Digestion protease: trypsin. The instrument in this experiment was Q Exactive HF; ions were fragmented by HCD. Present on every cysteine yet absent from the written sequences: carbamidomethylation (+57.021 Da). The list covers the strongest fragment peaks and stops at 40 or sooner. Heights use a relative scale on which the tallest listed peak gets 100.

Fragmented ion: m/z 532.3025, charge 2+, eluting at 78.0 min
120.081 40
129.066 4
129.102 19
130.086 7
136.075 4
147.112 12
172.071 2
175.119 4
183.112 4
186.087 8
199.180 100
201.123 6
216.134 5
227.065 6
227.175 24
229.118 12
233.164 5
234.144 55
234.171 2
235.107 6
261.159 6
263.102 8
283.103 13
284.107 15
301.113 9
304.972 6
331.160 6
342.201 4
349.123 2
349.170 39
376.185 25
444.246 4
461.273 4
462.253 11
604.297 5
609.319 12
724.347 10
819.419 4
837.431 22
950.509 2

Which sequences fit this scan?
LILDFLN[+0.9840]SK [99%]

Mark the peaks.
ion	m/z
y1	147.112
y2	234.144
y3	349.170
y4	462.253
y5	609.319
y6	724.347
y7	837.431
y8	950.509
b2	227.175
y1-H2O	129.102
y1-NH3	130.086
y2-H2O	216.134
y3-H2O	331.160
y4-H2O	444.246
y7-H2O	819.419
a2	199.180
internal LD-CO	201.123
internal LD	229.118
internal FL-CO	233.164
internal DF-CO	235.107
internal FL	261.159
internal DF	263.102
internal ILD	342.201
internal LDF	376.185
Imm-F	120.081

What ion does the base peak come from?
The peak at m/z 199.180 is the ion a2, which here means the first 2 residues (LI), charge 1+, minus CO.

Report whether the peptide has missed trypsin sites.
Missed cleavages: none.

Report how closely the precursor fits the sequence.
The calculated m/z is 532.3053, so the error is -5.3 ppm.